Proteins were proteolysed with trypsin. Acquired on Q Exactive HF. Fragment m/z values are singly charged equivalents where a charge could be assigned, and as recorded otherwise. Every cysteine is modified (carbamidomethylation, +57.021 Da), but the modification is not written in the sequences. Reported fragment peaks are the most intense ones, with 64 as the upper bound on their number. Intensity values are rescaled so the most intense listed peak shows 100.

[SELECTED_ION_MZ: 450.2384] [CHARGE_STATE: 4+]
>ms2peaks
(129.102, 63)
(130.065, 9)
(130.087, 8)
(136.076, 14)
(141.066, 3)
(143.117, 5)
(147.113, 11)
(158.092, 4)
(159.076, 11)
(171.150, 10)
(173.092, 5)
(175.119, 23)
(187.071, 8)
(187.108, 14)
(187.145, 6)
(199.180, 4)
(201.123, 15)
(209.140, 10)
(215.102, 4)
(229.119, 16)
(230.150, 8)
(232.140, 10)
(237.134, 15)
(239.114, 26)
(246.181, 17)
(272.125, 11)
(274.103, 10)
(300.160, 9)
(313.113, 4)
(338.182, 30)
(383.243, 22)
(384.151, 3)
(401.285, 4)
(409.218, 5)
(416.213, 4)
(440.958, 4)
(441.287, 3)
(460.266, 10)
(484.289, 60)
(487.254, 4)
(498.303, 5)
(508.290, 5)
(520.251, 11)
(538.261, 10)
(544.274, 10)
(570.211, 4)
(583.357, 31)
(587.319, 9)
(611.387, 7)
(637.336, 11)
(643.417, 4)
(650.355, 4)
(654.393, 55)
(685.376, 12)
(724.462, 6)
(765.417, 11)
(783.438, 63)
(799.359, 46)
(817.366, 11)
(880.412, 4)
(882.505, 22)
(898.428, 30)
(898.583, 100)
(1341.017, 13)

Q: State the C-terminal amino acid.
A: It is lysine (K).

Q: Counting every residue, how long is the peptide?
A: The peptide is 18 residues long.

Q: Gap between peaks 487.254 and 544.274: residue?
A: Gap 57.020: glycine (G), residue mass 57.021.

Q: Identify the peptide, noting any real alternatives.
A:
* TKGEAGTGDVVEAVTHVK (high)

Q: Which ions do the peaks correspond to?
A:
- 129.102: y1-H2O+
- 130.087: y1-NH3+
- 141.066: internal-GT-H2O
- 147.113: y1+
- 159.076: internal-GT
- 187.071: internal-GE
- 187.108: internal-DV-CO
- 201.123: internal-VT
- 209.140: internal-HV-CO
- 215.102: internal-DV
- 229.119: internal-VE
- 230.150: b2+
- 237.134: internal-HV
- 239.114: internal-TH
- 246.181: y2+
- 272.125: internal-GDV
- 274.103: internal-TGD
- 338.182: internal-VTH
- 383.243: y3+
- 409.218: internal-AVTH
- 416.213: b4+
- 484.289: y4+
- 487.254: b5+
- 544.274: b6+
- 583.357: y5+
- 654.393: y6+
- 783.438: y7+
- 799.359: b9-H2O+
- 817.366: b9+
- 882.505: y8+
- 898.428: b10-H2O+

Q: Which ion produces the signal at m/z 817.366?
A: What appears at m/z 817.366 is b9+, namely the first 9 residues (TKGEAGTGD), charge 1+.

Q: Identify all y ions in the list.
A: y1, y2, y3, y4, y5, y6, y7 and y8.